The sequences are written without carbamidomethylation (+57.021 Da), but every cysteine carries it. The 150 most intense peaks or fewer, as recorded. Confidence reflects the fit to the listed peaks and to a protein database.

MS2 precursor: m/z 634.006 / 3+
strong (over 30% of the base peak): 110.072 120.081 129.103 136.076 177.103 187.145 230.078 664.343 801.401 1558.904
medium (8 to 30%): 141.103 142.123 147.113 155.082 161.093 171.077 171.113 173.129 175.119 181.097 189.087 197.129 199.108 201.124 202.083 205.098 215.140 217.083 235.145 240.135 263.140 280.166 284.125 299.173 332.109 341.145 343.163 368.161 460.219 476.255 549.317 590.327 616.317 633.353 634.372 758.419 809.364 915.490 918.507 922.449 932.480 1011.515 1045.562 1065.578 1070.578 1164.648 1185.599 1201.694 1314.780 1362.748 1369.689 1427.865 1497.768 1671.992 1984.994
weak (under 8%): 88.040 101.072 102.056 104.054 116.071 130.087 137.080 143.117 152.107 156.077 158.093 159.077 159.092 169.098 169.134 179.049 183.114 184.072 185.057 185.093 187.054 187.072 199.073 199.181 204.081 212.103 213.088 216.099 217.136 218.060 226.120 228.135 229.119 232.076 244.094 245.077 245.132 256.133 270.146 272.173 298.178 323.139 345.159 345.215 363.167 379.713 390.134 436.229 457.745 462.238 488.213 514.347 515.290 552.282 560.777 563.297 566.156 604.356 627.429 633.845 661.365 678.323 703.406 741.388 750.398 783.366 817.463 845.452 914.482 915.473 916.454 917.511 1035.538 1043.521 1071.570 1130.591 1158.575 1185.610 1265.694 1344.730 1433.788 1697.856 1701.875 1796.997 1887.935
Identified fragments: 147.11 (y1), 476.26 (y4), 604.36 (y5), 817.46 (y7), 918.51 (y8), 1065.58 (y9), 1164.65 (y10), 1265.69 (y11), 1362.75 (y12), 1433.79 (y13), 205.10 (b2), 368.16 (b3), 129.10 (y1-H2O), 130.09 (y1-NH3), 181.10 (y3-H2O(2+)), 1344.73 (y12-H2O), 758.42 (y14-NH3(2+)), 177.10 (a2), 270.15 (internal APT), 280.17 (internal PTV-H2O), 298.18 (internal PTV), 345.16 (internal FTN-H2O), 363.17 (internal FTN), 462.24 (internal VFTN), 104.05 (imm M), 120.08 (imm F), 136.08 (imm Y), 137.08 (imm Y+i)
Sequence: GFYVAPTVFTNVKPTMK 0.99
Molecular formula: C90H138N20O23S
Bond coverage: 12 of 16
Protein match: aldehyde dehydrogenase (NAD(+)) (SMACR_06449, A0A8S8ZH80)
Protein's organism: Sordaria macrospora
Measured neutral mass: 1898.996 Da

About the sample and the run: Sample source (organism): Sordaria macrospora. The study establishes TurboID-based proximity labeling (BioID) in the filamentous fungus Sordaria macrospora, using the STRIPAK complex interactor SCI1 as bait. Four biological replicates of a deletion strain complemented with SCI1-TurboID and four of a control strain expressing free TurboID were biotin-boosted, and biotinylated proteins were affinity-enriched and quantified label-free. Sample details: material: mycelium; medium: Sordaria Westergaard's medium with 50 nM biotin and 40 mg/L arginine; time: 4 days growth; treatment: biotin boost 10 µM, 30 min; extract: biotin affinity purification (Strep-Tactin). The protease used was trypsin. The spectra were recorded on Q Exactive HF. Multiply charged fragments may be listed at their singly charged m/z, since the data were charge-deconvoluted.